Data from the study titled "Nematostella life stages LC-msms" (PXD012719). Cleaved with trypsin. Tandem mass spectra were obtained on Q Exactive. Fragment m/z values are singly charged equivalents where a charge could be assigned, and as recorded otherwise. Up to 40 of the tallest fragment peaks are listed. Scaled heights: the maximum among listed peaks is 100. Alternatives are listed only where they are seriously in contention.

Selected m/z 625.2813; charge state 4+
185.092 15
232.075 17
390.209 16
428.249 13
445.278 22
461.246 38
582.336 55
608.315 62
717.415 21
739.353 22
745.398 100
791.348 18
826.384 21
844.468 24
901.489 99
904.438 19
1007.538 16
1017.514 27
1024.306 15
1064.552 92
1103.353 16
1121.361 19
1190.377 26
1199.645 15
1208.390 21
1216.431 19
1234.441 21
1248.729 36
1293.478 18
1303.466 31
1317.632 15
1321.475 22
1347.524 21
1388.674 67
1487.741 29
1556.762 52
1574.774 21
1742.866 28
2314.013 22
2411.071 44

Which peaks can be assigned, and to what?
y(4) 445.278 | y(5) 582.336 | y(6) 745.398 | y(7) 844.468 | y(8) 901.489 | y(9) 1064.552 | y(19) 2314.013 | y(20) 2411.071 | b(2) 185.092 | b(9) 1121.361 | b(10) 1208.390 | b(11) 1321.475 | y(4)-NH3 428.249 | b(9)-H2O 1103.353 | b(10)-H2O 1190.377 | b(11)-H2O 1303.466 | a(11) 1293.478

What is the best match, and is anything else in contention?
SPC(+57.02)FC(+57.02)DHC(+57.02)GSLLYGVYHQGLK, 99%